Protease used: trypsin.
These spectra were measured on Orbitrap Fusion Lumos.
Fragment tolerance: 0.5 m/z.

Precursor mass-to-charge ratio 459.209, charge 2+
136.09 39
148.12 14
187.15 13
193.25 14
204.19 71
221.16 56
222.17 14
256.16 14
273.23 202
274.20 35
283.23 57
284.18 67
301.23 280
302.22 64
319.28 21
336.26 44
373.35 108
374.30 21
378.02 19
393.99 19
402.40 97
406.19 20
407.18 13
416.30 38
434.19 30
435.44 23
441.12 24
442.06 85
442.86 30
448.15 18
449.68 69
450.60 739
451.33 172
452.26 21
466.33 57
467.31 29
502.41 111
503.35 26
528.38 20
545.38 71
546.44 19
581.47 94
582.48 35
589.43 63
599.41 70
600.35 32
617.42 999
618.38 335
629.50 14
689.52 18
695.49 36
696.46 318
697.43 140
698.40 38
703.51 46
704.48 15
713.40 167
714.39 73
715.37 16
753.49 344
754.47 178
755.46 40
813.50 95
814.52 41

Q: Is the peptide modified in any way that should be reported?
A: No, none to report.

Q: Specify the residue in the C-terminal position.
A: Arginine, R.

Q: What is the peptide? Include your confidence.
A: NWDEPTR (confidence 0.95)

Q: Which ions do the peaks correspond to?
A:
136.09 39 unknown
148.12 14 unknown
187.15 13 unknown
193.25 14 unknown
204.19 71 unknown
221.16 56 unknown
222.17 14 unknown
256.16 14 unknown
273.23 202 a2
274.20 35 unknown
283.23 57 b2-H2O
284.18 67 b2-NH3
301.23 280 b2
302.22 64 unknown
319.28 21 unknown
336.26 44 unknown
373.35 108 y3
374.30 21 y3+i
378.02 19 unknown
393.99 19 unknown
402.40 97 y6^2
406.19 20 unknown
407.18 13 unknown
416.30 38 b3
434.19 30 unknown
435.44 23 unknown
441.12 24 unknown
442.06 85 unknown
442.86 30 unknown
448.15 18 unknown
449.68 69 unknown
450.60 739 precursor-H2O^2
451.33 172 unknown
452.26 21 unknown
466.33 57 unknown
467.31 29 unknown
502.41 111 y4
503.35 26 y4+i
528.38 20 unknown
545.38 71 b4
546.44 19 b4+i
581.47 94 unknown
582.48 35 unknown
589.43 63 unknown
599.41 70 y5-H2O
600.35 32 unknown
617.42 999 y5
618.38 335 y5+i
629.50 14 unknown
689.52 18 unknown
695.49 36 unknown
696.46 318 unknown
697.43 140 unknown
698.40 38 unknown
703.51 46 unknown
704.48 15 unknown
713.40 167 unknown
714.39 73 unknown
715.37 16 unknown
753.49 344 unknown
754.47 178 unknown
755.46 40 unknown
813.50 95 unknown
814.52 41 unknown

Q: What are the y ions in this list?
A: y3, y4, y5 and y6.

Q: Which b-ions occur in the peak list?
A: b2, b3 and b4.

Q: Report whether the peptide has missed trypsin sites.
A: No site was missed.